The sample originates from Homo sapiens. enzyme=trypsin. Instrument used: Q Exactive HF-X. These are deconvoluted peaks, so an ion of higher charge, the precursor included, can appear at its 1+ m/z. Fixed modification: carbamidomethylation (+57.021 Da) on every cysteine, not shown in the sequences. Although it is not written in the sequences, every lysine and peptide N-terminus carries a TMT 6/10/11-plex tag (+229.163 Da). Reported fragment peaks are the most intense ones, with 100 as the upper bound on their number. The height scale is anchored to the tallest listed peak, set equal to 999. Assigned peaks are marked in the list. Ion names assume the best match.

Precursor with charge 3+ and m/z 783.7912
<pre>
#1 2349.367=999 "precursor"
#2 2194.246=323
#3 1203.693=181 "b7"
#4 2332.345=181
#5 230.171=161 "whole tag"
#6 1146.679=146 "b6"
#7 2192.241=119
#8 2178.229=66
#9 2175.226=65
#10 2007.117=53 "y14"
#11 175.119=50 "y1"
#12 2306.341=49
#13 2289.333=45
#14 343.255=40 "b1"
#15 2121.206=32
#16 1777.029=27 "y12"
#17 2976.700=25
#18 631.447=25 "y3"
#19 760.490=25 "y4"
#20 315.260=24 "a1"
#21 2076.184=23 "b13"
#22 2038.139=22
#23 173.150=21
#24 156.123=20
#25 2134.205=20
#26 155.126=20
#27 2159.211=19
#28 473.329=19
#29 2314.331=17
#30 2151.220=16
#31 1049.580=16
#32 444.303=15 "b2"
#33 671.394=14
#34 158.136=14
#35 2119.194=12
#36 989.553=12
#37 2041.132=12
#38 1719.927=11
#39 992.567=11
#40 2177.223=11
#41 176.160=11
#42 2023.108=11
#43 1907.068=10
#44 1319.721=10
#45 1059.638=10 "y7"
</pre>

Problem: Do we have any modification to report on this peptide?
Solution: No, none to report.

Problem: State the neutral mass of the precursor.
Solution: The calculation (m/z − 1.00728) × 3 returns 2348.352 Da.

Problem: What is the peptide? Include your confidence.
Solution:
#1 LTETKDGSGLEEKVR (very strong)

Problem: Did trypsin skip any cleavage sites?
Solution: It contains 2, located after K5 and K13.

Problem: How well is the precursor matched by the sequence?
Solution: The computed m/z is 783.7913; the error is therefore -0.1 ppm.